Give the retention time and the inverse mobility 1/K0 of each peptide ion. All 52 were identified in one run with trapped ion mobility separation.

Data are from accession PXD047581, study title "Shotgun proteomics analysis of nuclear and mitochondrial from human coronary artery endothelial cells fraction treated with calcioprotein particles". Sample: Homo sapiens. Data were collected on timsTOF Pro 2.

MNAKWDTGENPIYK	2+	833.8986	20.2	1.059
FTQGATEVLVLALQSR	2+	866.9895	45.3	1.202
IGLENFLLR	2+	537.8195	43.5	0.871
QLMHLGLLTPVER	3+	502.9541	34.6	0.829
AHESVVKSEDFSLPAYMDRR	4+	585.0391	24.4	0.884
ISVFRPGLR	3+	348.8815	19.4	0.708
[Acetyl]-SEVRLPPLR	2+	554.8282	28.9	0.880
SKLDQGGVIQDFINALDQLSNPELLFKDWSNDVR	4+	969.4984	54.5	0.979
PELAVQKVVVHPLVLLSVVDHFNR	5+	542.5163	47.9	0.896
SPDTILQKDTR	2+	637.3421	11.0	0.951
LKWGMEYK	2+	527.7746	17.2	0.896
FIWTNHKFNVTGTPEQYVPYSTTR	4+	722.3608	34.8	0.991
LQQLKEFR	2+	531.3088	12.1	0.893
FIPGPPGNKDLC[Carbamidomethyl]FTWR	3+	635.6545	36.1	0.853
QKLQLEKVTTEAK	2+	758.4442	11.1	1.084
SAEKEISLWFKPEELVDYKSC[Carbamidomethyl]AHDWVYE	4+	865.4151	44.5	1.042
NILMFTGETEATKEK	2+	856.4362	25.3	1.137
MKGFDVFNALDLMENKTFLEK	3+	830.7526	49.4	1.047
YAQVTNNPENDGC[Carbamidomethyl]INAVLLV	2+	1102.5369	46.6	1.226
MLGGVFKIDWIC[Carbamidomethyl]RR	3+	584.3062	38.1	0.840
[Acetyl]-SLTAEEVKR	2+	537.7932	16.9	0.890
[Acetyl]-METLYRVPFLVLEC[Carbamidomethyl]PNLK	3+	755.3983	52.9	0.985
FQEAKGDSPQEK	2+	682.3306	7.1	0.957
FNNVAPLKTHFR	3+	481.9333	15.7	0.791
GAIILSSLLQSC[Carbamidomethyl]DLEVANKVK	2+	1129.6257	44.6	1.368
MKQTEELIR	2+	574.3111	10.6	0.918
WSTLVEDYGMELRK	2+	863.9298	32.8	1.121
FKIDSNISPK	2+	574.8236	16.4	0.922
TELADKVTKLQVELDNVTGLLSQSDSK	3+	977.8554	46.0	1.041
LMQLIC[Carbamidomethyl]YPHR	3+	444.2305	25.6	0.741
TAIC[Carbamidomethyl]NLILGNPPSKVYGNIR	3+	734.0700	36.8	0.901
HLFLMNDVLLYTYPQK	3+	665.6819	45.8	0.925
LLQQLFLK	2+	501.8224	35.4	0.857
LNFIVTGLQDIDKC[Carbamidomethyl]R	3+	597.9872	39.7	0.872
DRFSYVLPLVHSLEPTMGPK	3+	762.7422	43.9	1.026
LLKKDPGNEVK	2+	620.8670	7.3	0.943
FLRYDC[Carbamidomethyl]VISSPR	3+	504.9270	24.1	0.809
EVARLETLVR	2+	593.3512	19.8	0.941
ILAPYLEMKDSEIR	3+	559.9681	31.4	0.875
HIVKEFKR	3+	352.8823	6.9	0.697
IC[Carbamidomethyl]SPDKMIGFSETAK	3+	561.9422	23.9	0.871
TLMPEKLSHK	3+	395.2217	9.6	0.701
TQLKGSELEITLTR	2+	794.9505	25.0	1.061
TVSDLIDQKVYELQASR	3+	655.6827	34.6	0.909
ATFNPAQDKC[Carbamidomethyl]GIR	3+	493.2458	12.3	0.794
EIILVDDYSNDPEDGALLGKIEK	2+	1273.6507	41.8	1.366
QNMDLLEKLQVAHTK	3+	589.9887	27.1	0.849
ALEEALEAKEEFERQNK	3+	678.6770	20.8	0.928
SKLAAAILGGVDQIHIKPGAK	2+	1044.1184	30.8	1.335
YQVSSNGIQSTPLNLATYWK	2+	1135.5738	45.4	1.242
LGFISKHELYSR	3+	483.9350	17.4	0.802
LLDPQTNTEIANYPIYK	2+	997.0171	34.8	1.165